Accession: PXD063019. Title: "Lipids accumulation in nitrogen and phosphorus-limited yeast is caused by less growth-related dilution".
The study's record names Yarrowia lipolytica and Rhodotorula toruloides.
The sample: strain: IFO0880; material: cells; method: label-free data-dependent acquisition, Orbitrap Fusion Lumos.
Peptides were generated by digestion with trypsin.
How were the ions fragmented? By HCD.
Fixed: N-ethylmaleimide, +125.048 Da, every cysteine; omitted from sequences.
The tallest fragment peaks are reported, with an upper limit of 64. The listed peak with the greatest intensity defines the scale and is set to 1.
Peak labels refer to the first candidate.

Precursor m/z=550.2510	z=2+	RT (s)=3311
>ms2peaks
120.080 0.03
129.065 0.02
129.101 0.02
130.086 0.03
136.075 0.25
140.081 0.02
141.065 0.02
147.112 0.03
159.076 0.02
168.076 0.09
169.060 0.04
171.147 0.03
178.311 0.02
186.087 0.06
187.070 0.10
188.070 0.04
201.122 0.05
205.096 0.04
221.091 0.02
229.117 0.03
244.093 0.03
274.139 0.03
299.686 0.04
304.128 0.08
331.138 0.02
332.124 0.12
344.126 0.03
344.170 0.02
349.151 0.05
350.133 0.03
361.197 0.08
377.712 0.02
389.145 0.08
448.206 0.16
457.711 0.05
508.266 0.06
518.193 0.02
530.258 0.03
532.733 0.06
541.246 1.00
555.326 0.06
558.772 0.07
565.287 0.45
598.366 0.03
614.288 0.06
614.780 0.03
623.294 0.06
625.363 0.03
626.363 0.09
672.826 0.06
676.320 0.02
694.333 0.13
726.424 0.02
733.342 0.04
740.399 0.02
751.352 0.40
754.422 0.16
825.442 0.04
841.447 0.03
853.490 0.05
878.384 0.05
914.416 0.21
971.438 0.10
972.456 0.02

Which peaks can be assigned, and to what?
541.246: parent-H2O^2 | 565.287: y(4) | 751.352: y(6) | 136.075: imm Y | 914.416: y(7) | 448.206: b(8)^2 | 694.333: y(5) | 332.124: b(3)-NH3 | 971.438: y(8) | 187.070: internal GE | 168.076: b(2)-H2O | 361.197: y(2) | 389.145: b(4)-NH3 | 186.087: b(2) | 508.266: y(3) | 349.151: b(3) | 878.384: b(8)-NH3 | 457.711: y(7)^2 | 205.096: y(1) | 169.060: b(2)-NH3 | 733.342: y(6)-H2O | 244.093: internal GEG | 350.133: internal YGE | 120.080: imm F | 344.170: y(2)-NH3 | 676.320: y(5)-H2O | 221.091: internal GY | 518.193: b(5)-NH3 | 331.138: b(3)-H2O | 159.076: internal GE-CO

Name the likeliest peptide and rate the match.
QGYGEGFRW
Confidence: very high